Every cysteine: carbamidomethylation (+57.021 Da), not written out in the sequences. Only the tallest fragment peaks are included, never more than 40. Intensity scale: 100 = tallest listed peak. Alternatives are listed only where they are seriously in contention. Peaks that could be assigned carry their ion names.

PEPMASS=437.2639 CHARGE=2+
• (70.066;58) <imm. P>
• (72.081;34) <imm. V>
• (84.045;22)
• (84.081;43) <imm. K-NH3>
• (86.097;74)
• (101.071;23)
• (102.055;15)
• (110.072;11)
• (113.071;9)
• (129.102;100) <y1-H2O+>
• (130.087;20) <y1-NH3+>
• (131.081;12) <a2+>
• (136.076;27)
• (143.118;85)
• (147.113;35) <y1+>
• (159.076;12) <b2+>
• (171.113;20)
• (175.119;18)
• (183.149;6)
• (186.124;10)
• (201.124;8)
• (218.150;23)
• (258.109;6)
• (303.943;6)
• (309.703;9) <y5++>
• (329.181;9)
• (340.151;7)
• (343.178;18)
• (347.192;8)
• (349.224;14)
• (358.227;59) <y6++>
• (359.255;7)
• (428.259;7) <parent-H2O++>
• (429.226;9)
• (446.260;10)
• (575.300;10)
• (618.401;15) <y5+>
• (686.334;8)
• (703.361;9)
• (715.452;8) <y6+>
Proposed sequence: GTPPFKVK (prob. 90%)
Mass error: +1.4 ppm
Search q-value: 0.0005
Source protein: Titin (Ttn, A2ASS6)
Protein positions: 7747-7754
Neutral mass: 872.513 Da

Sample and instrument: Species of origin: Mus musculus. Enzymatic digestion was performed using trypsin. Spectra were acquired by HCD fragmentation; the instrument was Q Exactive HF.